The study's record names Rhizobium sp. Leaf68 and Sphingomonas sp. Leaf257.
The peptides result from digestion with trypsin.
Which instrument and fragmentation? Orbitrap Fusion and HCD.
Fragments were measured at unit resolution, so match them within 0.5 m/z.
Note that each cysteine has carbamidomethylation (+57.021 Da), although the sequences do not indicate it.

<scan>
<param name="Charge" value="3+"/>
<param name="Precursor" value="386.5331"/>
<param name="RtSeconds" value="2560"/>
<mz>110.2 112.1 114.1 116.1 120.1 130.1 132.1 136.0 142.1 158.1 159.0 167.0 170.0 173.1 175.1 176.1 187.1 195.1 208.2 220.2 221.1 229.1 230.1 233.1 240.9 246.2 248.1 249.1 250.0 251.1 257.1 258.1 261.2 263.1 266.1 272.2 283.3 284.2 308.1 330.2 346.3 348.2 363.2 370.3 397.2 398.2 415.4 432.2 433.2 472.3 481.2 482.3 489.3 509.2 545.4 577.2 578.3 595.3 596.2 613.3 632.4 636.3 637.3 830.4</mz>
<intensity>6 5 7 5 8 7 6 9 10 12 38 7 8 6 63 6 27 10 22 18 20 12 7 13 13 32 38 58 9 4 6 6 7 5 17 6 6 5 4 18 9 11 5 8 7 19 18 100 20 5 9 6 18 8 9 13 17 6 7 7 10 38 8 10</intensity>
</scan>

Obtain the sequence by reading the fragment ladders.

Precursor (3+) at m/z 386.5331: neutral mass 1156.577 Da.

y series, read from the C-terminus, starting from water plus a proton (19.018):
y1 175.1: +156.1 = R
y2 246.2: +71.1 = A
y3 432.2: +186.0 = W
y4 545.4: +113.2 = L/I
y5 632.4: +87.0 = S
Final y -> MH+: 525.2 = a gap of unknown composition

For the b series, read from the N-terminus and start from a proton (1.007):
b2 266.1: +265.1 = tentatively H + K/Q, order unknown
b3 363.2: +97.1 = P
b5 613.3: +250.1 = tentatively H + L/I, or S + Y, order unknown

From b 363.2, y 632.4 and the neutral mass: 163.0 = Y

Sequence with mass gaps: <gap 265.1>PYSLWAR. Mass does not tell L from I, so L stands for either.

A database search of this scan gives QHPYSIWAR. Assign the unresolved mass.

QH weighs 265.117, for the gap of 265.1.
Total: 1156.578 Da calculated, 1156.577 Da from the precursor.

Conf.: 99%
Explained peaks:
ion	m/z
y3	432.2
y1	175.1
b2-NH3	249.1
b2-H2O	248.1
imm W	159.0
y2	246.2
y3 M+1	433.2
y6++	398.2
b2	266.1
y2-NH3	229.1
y1-NH3	158.1
y5	632.4
y4	545.4
imm Y	136.0
b4-NH3	509.2
b5	613.3
b5-NH3	596.2
imm H	110.2
b5-H2O	595.3
b3	363.2